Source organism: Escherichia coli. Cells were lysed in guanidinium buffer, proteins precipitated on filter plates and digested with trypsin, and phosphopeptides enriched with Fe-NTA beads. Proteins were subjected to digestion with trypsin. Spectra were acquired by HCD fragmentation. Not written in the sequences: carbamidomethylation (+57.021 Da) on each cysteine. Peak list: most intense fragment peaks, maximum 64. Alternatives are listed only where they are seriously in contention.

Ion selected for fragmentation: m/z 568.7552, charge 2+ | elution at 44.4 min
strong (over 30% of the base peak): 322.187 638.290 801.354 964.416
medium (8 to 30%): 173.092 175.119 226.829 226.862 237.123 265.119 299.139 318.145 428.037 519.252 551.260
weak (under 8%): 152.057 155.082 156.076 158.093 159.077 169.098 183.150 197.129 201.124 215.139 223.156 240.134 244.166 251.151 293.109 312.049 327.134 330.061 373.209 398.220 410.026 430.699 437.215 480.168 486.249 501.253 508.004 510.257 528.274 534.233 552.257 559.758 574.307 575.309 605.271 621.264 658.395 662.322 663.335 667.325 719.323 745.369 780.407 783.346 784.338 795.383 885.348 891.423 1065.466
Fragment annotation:
mz,ion
175.119,y1
322.187,y2
437.215,y3
551.260,y4
638.290,y5
801.354,y6
964.416,y7
1065.466,y8
173.092,b2
158.093,y1-NH3
534.233,y4-NH3
621.264,y5-NH3
783.346,y6-H2O
155.082,b2-H2O
318.145,b3-H2O
237.123,int(TY-CO)
265.119,int(TY)
299.139,int(YY-CO)
327.134,int(YY)
Hits: {"ATYYSNDFR": 0.99}
Mods: none; Calculated mass: 1135.4934 Da; Matched intensity: 66%; Cleavages seen: 8 of 8; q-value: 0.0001; Protein match: Elongation factor P (efp, P0A6N6); Location: 2-10; Measured neutral mass: 1135.496 Da; Order not shown by the fragments: none